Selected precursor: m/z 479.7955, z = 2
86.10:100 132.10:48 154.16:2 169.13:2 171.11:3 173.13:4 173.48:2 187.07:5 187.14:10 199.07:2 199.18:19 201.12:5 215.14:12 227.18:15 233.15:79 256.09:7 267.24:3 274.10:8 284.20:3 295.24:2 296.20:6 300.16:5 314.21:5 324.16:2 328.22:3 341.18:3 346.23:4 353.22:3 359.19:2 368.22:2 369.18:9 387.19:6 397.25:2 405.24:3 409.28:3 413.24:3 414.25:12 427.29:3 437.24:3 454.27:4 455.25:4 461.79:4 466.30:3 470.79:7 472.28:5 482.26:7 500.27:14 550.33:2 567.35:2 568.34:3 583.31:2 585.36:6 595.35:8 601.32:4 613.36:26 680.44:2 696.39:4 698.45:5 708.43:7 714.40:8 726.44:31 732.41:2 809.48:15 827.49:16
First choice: ILGESLITL (0.99)
Calculated monoisotopic mass: 957.5746 Da
Mass error: +1.9 ppm
Explained intensity: 83%
Protein: FAST kinase domain-containing protein 3, mitochondrial (FASTKD3, Q14CZ7)
Stretches of unproven order: none
Assigned peaks: 86.10 immonium L/I, 132.10 y1, 171.11 internal-LG, 173.13 internal-SL-CO, 187.07 internal-GE, 199.18 a2, 201.12 internal-SL, 215.14 y2-H2O, 227.18 b2, 233.15 y2, 256.09 internal-GES-H2O, 274.10 internal-GES, 284.20 b3, 296.20 internal-SLI-H2O, 300.16 internal-LGE, 314.21 internal-SLI, 328.22 y3-H2O, 346.23 y3, 387.19 internal-LGES, 413.24 b4, 470.79 parent-H2O^2, 472.28 a5, 482.26 b5-H2O, 500.27 b5, 585.36 a6, 595.35 b6-H2O, 613.36 b6, 698.45 a7, 708.43 b7-H2O, 714.40 y7-H2O, 726.44 b7, 732.41 y7, 809.48 b8-H2O, 827.49 b8

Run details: Sample from Homo sapiens. Conditions of this sample: run type: fraction series; strain: SK-N-MC expressing HLA-A*02:01; material: cells; health: Ewing sarcoma; treatment: interferon gamma; dose: 100 IU/mL; time: 24 h; extract: HLA class I peptides (bb7.2 immunoprecipitation); fraction: 4. There was no protease digestion in this experiment. Acquisition: HCD on Orbitrap Fusion.